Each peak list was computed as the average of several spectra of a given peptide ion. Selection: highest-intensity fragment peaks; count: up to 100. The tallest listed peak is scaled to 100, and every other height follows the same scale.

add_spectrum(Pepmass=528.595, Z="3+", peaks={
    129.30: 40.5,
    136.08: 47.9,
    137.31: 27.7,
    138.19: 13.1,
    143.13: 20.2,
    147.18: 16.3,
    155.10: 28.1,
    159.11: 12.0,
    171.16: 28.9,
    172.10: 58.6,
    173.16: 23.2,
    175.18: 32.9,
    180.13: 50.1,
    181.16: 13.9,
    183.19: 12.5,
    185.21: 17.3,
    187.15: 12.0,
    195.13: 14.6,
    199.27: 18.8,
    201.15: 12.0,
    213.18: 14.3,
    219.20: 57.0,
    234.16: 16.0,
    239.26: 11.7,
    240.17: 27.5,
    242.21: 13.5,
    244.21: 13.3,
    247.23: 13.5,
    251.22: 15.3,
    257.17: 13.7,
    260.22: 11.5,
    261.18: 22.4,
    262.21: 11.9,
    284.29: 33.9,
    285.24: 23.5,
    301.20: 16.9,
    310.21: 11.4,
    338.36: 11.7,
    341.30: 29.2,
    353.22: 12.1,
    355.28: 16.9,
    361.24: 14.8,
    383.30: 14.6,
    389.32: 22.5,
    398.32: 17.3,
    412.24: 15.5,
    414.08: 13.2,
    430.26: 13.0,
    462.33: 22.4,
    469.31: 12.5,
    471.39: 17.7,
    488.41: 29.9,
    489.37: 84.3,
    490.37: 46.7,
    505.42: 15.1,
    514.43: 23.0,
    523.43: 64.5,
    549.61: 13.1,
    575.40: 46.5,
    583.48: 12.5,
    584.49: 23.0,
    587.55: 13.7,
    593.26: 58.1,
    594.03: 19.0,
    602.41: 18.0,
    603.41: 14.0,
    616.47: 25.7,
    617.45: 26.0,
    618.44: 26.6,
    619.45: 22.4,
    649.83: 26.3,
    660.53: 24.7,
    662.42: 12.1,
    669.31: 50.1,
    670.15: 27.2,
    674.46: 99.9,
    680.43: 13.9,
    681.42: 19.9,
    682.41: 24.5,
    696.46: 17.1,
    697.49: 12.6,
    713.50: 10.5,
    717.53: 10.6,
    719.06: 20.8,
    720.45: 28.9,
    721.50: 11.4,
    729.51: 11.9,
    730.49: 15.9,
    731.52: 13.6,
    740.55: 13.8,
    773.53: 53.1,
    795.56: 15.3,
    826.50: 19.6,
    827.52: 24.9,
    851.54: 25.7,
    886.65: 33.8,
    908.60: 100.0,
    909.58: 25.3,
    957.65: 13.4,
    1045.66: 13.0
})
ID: FVEYHGMTMVTIR (99%)
Mods: none
Elemental formula: C71H110N18O19S2
Calculated monoisotopic mass: 1582.7636 Da
Backbone bonds with an ion: 9 of 12
Stretches of unproven order: E3-Y4, T8-M9, T11-I12
Fragment matches:
908.60,y8
523.43,y9++
219.20,a2
669.31,y11++
136.08,immonium Y
175.18,y1
488.41,y4
720.45,y6
851.54,y7
909.58,y8 iso1
389.32,y3
719.06,y12++
247.23,b2
1045.66,y9
721.50,y6 iso1

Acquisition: Taxon: Zea mays. Note that fragmentation was by HCD. Fragment m/z values are accurate only to about 0.5.